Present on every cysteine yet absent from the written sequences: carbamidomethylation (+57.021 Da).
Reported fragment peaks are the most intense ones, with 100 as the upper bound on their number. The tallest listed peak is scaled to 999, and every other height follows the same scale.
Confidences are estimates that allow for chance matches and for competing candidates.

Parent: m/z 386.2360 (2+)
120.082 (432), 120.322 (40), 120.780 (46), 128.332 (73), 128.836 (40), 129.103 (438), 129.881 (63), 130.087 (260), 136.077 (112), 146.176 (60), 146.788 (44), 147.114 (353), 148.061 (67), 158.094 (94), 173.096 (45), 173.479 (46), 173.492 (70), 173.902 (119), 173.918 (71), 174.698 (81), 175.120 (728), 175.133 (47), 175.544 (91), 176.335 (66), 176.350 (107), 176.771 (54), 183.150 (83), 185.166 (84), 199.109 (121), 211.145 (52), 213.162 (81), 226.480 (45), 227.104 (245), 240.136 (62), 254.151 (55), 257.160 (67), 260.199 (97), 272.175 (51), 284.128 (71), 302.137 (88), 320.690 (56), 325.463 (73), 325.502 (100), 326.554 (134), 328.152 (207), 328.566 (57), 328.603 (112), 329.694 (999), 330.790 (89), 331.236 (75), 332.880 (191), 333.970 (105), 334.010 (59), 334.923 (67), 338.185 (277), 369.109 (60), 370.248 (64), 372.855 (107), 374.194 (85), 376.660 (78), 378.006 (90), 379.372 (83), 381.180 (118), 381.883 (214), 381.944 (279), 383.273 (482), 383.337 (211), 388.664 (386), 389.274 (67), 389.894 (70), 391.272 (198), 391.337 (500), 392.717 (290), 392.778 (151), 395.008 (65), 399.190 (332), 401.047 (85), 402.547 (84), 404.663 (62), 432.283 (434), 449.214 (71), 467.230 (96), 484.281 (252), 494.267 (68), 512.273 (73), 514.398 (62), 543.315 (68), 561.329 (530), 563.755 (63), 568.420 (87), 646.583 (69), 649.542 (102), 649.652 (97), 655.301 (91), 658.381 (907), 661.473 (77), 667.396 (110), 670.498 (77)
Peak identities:
147.11 y1
260.20 y2
331.24 y3
432.28 y4
561.33 y5
658.38 y6
329.69 y6++
211.15 b2
512.27 b5
129.10 y1-H2O
130.09 y1-NH3
543.32 y5-H2O
320.69 y6-H2O++
494.27 b5-H2O
183.15 a2
484.28 a5
284.13 internal-ETA-H2O
302.14 internal-ETA
328.15 internal-PET
399.19 internal-PETA
ID: LPETALK 99%
Explained intensity: 36%
Bond coverage: 6 of 6
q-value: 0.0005
Measured neutral mass: 770.457 Da
Residues whose order the peaks leave open: none

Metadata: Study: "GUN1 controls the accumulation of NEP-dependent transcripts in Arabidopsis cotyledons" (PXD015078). Origin (species): Arabidopsis thaliana. Sample conditions: strain: Col-0; genotype: wild type; material: seedlings (cotyledons); treatment: lincomycin; time: 6 days after sowing; extract: soluble protein fraction. Enzyme used for proteolysis: trypsin. Measured on Q Exactive.